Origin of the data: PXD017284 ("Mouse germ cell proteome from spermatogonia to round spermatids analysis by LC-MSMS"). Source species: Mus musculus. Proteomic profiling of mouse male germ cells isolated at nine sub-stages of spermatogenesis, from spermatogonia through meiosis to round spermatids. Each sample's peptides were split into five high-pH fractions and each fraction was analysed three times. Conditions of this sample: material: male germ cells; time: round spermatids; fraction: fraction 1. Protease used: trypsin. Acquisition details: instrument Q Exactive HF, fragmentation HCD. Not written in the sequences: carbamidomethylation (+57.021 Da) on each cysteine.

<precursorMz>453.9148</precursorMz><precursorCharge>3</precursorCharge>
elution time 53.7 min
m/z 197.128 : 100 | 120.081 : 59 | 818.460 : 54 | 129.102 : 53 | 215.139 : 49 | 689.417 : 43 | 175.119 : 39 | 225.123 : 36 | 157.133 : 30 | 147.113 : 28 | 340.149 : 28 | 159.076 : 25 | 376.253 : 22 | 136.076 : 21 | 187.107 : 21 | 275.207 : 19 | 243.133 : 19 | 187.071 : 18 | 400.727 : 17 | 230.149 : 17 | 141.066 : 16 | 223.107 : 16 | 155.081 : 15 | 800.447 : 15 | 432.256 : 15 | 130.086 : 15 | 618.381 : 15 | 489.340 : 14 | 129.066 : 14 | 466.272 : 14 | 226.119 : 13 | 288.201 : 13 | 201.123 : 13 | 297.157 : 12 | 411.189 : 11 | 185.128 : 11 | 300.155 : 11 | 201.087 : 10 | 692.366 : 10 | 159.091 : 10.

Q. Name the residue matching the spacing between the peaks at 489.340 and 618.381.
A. Taking the difference yields 129.041, in agreement with glutamate (E), residue mass 129.043.

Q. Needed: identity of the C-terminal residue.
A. Lysine, written K.

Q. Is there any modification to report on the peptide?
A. Nope.

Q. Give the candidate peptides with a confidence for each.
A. ELDAIEAELTKK
Posterior probability: 99%

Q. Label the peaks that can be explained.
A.
129.102 y(1)-H2O
130.086 y(1)-NH3
147.113 y(1)
157.133 int. AI-CO
159.076 int. DA-CO
185.128 int. AI
187.071 int. DA
201.087 int. EA
215.139 a(2)
225.123 b(2)-H2O
230.149 int. TK
243.133 b(2)
275.207 y(2)
300.155 int. LDA
340.149 b(3)-H2O
376.253 y(3)
400.727 y(7)-H2O 2+
411.189 b(4)-H2O
466.272 y(8) 2+
489.340 y(4)
618.381 y(5)
689.417 y(6)
800.447 y(7)-H2O
818.460 y(7)

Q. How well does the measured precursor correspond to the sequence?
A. The theoretical m/z is 453.9170, which gives an error of -4.9 ppm.